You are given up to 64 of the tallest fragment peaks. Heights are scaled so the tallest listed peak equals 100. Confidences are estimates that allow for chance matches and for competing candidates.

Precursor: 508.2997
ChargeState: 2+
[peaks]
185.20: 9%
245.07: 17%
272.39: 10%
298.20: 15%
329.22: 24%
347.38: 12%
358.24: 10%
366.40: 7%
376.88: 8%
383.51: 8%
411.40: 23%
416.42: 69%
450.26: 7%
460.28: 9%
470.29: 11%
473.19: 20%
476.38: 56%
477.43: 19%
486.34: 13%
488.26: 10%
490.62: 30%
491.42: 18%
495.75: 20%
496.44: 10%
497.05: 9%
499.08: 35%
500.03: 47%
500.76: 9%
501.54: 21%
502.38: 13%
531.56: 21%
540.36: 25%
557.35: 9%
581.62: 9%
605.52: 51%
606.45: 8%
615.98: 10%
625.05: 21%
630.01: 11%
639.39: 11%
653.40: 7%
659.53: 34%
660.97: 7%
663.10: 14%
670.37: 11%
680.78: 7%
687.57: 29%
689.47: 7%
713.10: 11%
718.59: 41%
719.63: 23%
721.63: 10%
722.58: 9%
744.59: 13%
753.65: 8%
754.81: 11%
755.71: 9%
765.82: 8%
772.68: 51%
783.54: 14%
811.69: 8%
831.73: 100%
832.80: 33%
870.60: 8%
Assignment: AILLEFGPR (prob. 0.99)
Bonds covered: 6 of 8 | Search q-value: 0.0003 | Precursor neutral mass: 1014.585 Da | Residues whose order the peaks leave open: A1-I2, P8-R9
Fragment ions: 185.20 (b2), 272.39 (y2), 298.20 (b3), 329.22 (y3), 383.51 (a4), 411.40 (b4), 416.42 (y7²⁺), 476.38 (y4), 477.43 (y4 M+1), 499.08 (precursor-H2O²⁺), 540.36 (b5), 605.52 (y5), 606.45 (y5 M+1), 687.57 (b6), 718.59 (y6), 719.63 (y6 M+1), 744.59 (b7), 831.73 (y7), 832.80 (y7 M+1)

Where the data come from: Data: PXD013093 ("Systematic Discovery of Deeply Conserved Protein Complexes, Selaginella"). In terms of species, the sample is from Selaginella moellendorffii. Sample conditions: run type: fraction series; material: green tissue; extract: native protein extract, size exclusion chromatography; fraction: SEC fraction 05. Protein digestion was performed with trypsin. Run on Orbitrap Fusion Lumos. Expect fragment mass errors of up to 0.5 m/z.